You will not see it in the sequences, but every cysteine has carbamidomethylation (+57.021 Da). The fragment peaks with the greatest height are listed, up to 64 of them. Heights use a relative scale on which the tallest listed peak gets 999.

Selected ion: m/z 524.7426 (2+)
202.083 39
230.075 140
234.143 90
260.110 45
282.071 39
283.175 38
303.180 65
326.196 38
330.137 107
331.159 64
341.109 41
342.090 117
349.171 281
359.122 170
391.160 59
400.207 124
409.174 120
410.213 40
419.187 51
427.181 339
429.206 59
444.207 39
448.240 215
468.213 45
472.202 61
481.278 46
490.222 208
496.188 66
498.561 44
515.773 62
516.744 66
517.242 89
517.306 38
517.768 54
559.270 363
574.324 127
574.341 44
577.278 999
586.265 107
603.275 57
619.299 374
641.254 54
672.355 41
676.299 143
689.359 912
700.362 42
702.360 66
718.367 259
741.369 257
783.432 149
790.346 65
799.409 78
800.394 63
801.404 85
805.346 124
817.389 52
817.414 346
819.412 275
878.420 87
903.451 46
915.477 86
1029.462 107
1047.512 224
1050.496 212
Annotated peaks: 234.143 -> y2 +SK; 349.171 -> y3 +D; 448.240 -> y4 +V; 577.278 -> y5 +E; 819.412 -> y7 +EI; 410.213 -> y7^2; 230.075 -> b2 +DN; 359.122 -> b3 +E; 472.202 -> b4 +I; 331.159 -> y3-H2O; 559.270 -> y5-H2O; 672.355 -> y6-H2O; 801.404 -> y7-H2O; 341.109 -> b3-H2O; 342.090 -> b3-NH3; 202.083 -> a2; 444.207 -> a4
Likeliest peptide: DNEIEVDSK
Confidence: 99%
PTMs: none
Formula: C42H69N11O20
Theoretical neutral mass: 1047.4720 Da
Mass error: -1.3 ppm
Intensity explained: 34%
Bonds covered: 6 of 8
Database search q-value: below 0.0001
Order not shown by the fragments: D1-N2, S8-K9
Probable co-eluting peptide: ENEWAEDR (2+), giving 419.187 -> y3; 490.222 -> y4; 676.299 -> y5; 805.346 -> y6

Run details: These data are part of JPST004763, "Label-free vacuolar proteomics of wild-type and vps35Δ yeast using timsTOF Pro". Source organism: Saccharomyces cerevisiae. Sample conditions: strain: BY4741; material: isolated vacuoles; genotype: vps35 deletion; time: stationary phase. Proteins were digested with trypsin. The instrument used was timsTOF Pro.